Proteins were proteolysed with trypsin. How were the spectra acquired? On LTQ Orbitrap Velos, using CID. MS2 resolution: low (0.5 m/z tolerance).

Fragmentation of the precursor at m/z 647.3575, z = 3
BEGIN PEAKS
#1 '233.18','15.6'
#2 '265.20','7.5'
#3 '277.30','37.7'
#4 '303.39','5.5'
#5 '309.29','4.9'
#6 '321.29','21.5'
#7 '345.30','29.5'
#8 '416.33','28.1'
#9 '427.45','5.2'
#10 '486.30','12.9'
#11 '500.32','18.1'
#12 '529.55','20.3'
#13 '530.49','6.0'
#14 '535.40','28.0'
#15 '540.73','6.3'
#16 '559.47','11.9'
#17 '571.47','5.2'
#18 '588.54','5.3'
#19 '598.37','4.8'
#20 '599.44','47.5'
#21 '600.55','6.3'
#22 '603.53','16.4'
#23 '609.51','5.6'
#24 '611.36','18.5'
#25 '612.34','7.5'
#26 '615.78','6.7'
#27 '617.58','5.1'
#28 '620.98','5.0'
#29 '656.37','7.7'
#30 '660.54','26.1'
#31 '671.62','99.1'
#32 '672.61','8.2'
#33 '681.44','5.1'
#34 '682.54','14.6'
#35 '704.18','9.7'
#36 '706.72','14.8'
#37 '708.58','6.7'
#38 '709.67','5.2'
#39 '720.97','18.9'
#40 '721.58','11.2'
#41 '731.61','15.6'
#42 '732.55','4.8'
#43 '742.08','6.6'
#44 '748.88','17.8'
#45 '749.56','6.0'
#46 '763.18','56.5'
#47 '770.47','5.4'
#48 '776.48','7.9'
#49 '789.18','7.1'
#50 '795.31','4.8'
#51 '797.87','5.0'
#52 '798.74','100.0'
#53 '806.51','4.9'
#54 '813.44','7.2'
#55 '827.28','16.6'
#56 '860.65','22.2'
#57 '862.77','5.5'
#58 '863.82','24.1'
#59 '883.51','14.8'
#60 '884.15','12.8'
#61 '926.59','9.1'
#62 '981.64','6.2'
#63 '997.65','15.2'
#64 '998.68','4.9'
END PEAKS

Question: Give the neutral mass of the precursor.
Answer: The value is 1939.051 Da, the product of (m/z − 1.00728) and 3.

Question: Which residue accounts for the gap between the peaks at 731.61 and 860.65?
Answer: The spacing comes out at 129.04. That corresponds to glutamate (E), residue mass 129.04.

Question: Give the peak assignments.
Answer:
y_3 345.30
y_4 416.33
y_5 529.55
y_6 660.54
y_7 731.61
y_8 860.65
y_13^2 671.62
y_14^2 720.97
y_15^2 770.47
y_17^2 863.82
b_5 500.32
b_6 599.44
b_10 981.64
b_14^2 706.72
b_15^2 763.18
b_16^2 798.74
b_17^2 827.28
b_18^2 883.51
y_5 13C 530.49
b_6 13C 600.55
y_7 13C 732.55

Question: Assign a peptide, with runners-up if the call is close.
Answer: ITDAVVPVEGVEAMLAGLR [99%]

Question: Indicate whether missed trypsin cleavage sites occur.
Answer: None present.

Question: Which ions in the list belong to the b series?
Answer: b5, b6, b10, b14, b15, b16, b17 and b18.

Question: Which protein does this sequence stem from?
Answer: HAD family hydrolase (JK351_13100, A0A8T5C3H3), residues 83 to 101; number of other genes with the same peptide: 3.

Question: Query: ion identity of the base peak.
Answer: m/z 798.74 is labelled b_16^2, which refers to the first 16 residues (ITDAVVPVEGVEAMLA), charge 2+.